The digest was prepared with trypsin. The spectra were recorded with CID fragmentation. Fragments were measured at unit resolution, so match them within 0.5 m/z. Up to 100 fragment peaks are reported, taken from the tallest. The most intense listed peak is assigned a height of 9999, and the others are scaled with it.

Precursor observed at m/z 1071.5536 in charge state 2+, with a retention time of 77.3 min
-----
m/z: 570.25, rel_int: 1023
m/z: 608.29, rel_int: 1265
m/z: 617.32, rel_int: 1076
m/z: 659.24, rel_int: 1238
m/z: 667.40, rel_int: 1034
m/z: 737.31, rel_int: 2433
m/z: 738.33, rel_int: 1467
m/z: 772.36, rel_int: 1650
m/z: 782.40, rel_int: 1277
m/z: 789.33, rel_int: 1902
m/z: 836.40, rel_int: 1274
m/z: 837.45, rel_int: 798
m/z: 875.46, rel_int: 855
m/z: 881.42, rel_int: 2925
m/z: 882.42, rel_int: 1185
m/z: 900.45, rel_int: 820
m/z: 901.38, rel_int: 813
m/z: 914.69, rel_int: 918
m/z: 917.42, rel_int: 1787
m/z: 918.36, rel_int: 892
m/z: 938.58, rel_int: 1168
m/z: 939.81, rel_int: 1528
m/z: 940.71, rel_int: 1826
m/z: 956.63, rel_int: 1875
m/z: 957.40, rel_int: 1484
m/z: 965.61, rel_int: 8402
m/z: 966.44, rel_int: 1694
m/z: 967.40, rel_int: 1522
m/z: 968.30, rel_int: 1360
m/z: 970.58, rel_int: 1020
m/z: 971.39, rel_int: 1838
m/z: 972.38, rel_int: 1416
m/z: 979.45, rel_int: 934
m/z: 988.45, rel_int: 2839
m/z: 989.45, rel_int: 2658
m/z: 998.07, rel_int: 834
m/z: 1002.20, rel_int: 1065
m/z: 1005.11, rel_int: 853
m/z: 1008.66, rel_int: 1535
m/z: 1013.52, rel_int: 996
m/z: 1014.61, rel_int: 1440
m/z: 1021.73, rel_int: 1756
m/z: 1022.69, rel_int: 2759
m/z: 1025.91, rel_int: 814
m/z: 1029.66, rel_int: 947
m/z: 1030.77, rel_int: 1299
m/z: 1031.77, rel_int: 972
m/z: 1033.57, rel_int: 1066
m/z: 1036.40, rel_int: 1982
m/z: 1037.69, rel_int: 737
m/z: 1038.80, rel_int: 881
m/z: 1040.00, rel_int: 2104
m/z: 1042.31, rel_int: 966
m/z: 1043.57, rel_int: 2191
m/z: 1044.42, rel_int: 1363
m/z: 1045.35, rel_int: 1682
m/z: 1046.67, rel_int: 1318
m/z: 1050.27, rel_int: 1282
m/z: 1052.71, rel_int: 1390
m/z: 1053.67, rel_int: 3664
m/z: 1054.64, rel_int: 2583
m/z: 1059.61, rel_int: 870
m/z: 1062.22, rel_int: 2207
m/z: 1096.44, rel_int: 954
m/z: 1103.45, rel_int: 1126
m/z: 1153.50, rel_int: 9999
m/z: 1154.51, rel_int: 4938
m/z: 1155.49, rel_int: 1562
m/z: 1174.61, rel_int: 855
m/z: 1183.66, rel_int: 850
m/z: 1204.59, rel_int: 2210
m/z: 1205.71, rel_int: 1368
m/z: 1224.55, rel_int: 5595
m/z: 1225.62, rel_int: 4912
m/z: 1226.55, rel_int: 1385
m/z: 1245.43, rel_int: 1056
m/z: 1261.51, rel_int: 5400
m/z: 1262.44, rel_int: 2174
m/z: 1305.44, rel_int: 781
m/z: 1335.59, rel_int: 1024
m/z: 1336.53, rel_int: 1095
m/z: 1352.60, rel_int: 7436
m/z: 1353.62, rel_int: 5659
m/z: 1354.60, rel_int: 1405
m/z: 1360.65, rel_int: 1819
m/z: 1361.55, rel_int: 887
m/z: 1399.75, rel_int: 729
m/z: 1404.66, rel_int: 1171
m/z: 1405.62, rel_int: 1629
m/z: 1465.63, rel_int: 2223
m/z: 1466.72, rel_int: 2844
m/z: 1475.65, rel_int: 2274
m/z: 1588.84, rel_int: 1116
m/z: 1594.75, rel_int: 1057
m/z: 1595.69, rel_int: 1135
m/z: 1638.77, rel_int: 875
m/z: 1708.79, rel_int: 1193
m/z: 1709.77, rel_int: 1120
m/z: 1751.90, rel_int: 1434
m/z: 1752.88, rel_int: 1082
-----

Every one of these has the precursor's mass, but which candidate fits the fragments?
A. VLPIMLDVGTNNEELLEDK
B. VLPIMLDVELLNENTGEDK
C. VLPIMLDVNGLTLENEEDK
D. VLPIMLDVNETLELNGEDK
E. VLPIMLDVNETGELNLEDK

A; VLPIMLDVGTNNEELLEDK. b and y ion matches: 21 for A, 12 for B, 13 for C, 13 for D and 14 for E.

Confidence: very strong
Marked peaks:
| m/z | ion |
|---|---|
| 1153.50 | b(11) |
| 965.61 | y(17)^2+ |
| 1261.51 | y(11) |
| 1154.51 | b(11) iso1 |
| 881.42 | b(8) |
| 1475.65 | y(13) |
| 1204.59 | y(10) |
| 1262.44 | y(11) iso1 |
| 971.39 | y(8)-H2O |
| 1360.65 | y(12) |
| 1751.90 | b(16) |
| 972.38 | y(8)-H2O iso1 |
| 1205.71 | y(10) iso1 |
| 782.40 | b(7) |
| 882.42 | b(8) iso1 |
| 938.58 | b(9) |
| 1103.45 | y(9) |
| 1588.84 | y(14) |
| 1752.88 | b(16) iso1 |
| 617.32 | y(5) |
| 667.40 | b(6) |
| 1361.55 | y(12) iso1 |
| 1638.77 | b(15) |
| 875.46 | y(7) |